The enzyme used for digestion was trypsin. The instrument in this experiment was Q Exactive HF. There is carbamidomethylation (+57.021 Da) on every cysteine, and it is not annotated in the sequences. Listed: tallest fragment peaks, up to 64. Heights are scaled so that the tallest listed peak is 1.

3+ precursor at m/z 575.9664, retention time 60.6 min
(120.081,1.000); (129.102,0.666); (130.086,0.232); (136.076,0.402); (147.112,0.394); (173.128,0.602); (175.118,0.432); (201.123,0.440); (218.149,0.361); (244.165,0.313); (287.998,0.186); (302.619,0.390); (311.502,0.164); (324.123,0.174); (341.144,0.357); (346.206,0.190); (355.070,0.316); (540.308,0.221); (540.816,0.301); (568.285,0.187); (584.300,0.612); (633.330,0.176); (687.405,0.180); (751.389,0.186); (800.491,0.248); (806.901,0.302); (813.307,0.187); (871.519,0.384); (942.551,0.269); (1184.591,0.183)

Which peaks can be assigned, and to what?
147.112: y1, 218.149: y2, 346.206: y3, 687.405: y6, 800.491: y7, 871.519: y8, 942.551: y9, 540.308: y10(2+), 806.901: y15(2+), 201.123: b2, 129.102: y1-H2O, 130.086: y1-NH3, 173.128: a2

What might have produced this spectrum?
ISMEDAHAAILDLQAK, probability 0.99

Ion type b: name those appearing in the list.
b2.

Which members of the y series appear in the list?
y1, y2, y3, y6, y7, y8, y9, y10 and y15.